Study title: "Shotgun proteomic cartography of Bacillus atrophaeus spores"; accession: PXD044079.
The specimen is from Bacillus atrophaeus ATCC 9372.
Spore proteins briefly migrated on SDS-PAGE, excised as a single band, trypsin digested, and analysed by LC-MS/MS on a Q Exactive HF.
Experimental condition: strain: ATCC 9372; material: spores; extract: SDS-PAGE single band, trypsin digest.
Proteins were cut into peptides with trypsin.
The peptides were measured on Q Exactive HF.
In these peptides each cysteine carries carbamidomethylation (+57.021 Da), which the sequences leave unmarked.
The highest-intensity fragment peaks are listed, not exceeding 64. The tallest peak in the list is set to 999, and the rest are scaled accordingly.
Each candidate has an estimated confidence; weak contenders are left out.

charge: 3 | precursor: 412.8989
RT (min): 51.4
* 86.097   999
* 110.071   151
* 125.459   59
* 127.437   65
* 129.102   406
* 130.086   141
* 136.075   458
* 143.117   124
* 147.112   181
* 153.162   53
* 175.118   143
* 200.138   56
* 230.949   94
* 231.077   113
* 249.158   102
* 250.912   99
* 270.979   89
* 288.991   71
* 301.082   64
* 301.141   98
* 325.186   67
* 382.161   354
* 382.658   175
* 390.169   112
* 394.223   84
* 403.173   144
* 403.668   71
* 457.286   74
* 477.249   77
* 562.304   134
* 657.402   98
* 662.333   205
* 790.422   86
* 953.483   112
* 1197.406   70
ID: LGLYKGDTLEK
ID confidence: firm
Mods: none; Formula: C56H93N13O18; Calculated monoisotopic mass: 1235.6762 Da; Precursor mass error: -1.0 ppm; Protein match: PNPLA domain-containing protein (BATR1942_10570, A0ABM5LYP4); Taxon: Bacillus atrophaeus; Neutral mass: 1235.675 Da
Identified fragments: 86.10 L/I immonium, 136.08 Y immonium, 129.10 y1-H2O, 662.33 y6, 147.11 y1, 130.09 y1-NH3, 562.30 y10++, 143.12 a2, 953.48 y8, 790.42 y7, 477.25 y8++